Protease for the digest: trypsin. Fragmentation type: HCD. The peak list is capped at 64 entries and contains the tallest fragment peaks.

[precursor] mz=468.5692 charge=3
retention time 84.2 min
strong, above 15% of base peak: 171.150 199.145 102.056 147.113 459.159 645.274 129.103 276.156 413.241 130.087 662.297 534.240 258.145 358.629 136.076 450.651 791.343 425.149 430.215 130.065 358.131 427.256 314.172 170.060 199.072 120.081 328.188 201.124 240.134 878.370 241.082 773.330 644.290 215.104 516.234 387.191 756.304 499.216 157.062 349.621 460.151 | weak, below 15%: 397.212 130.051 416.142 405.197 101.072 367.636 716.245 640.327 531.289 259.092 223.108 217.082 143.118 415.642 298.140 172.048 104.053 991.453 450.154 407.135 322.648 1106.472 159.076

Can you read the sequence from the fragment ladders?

The precursor, m/z 468.5692 with charge state 3+, has neutral mass 1402.686 Da.

y ladder, read from the C-terminal end, beginning with water plus a proton (19.018):
y1 147.113: +128.095 = K
y2 276.156: +129.043 = E
y3 405.197: +129.041 = E
y4 534.240: +129.043 = E
y5 662.297: +128.057 = Q
y6 791.343: +129.046 = E
y7 878.370: +87.027 = S
y8 991.453: +113.083 = L/I
y9 1106.472: +115.019 = D
From the last y ion to the intact peptide (MH+): 297.22 = unidentified residues

b series, read from the N-terminus, starting from a proton (1.007):
b2 199.145: +198.138 = a gap consistent with V + V
b4 413.241: +214.096 = tentatively D + V, order unknown

b 199.145 plus y 1106.472 differs from the neutral mass plus two protons by 99.08 = V

That gives (198.138 Da)VDLSEQEEEK; these steps do not settle the rest. L = Leu or Ile.

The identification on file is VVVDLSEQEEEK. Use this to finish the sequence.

VV accounts for the 198.138 gap (calc. 198.137).
Whole peptide: calculated 1402.683 Da, measured 1402.686.

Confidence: 99%
Assignments: 147.113 [y1 +K], 276.156 [y2 +E], 405.197 [y3 +E], 534.240 [y4 +E], 662.297 [y5 +Q], 791.343 [y6 +E], 878.370 [y7 +S], 991.453 [y8 +L], 1106.472 [y9 +D], 199.145 [b2 +VV], 413.241 [b4 +VD], 129.103 [y1-H2O], 130.087 [y1-NH3], 258.145 [y2-H2O], 387.191 [y3-H2O], 516.234 [y4-H2O], 644.290 [y5-H2O], 645.274 [y5-NH3], 322.648 [y5-H2O^2], 773.330 [y6-H2O], 171.150 [a2], 199.072 [internal-SE-H2O], 201.124 [internal-LS], 215.104 [internal-VD], 217.082 [internal-SE], 241.082 [internal-EE-H2O], 259.092 [internal-EE], 314.172 [internal-VVD], 328.188 [internal-VDL], 427.256 [internal-VVDL], 101.072 [Q immonium], 102.056 [E immonium]